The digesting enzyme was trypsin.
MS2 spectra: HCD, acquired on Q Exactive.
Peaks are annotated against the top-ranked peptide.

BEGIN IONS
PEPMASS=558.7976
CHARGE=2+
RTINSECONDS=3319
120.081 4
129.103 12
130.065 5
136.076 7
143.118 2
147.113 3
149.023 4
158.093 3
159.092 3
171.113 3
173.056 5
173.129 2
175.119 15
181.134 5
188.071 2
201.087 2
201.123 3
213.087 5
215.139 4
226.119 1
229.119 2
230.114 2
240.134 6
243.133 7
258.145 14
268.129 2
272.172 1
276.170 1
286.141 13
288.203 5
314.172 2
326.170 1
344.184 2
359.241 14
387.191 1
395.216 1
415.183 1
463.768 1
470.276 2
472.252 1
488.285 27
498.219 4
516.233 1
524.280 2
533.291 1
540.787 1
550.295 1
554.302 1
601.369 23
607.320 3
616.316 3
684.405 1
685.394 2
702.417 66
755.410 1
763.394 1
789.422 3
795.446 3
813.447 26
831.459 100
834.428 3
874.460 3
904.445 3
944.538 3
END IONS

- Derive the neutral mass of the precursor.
  The m/z less the proton mass (1.00728), all multiplied by 2, is 1115.581 Da.

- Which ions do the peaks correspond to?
  y1 +R (175.119); y2 +I (288.203); y3 +A (359.241); y4 +E (488.285); y5 +I (601.369); y6 +T (702.417); y7 +E (831.459); y8 +I (944.538); b2 +DG (173.056); b3 +I (286.141); b4 +E (415.183); b5 +T (516.233); y1-NH3 (158.093); y4-H2O (470.276); y6-H2O (684.405); y6-NH3 (685.394); y7-H2O (813.447); y8-H2O++ (463.768); b3-H2O (268.129); b5-H2O (498.219); a3 (258.145); a4 (387.191); int. GI-CO (143.118); int. GI (171.113); int. EA (201.087); int. TI (215.139); int. IE (243.133); int. IEA (314.172); int. IET-H2O (326.170); int. IET (344.184)

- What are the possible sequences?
  DGIETIEAIR [99%]

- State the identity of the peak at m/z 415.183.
  That peak, m/z 415.183, is b4: the first 4 residues (DGIE), charge 1+.

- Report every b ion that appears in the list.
  b2, b3, b4 and b5.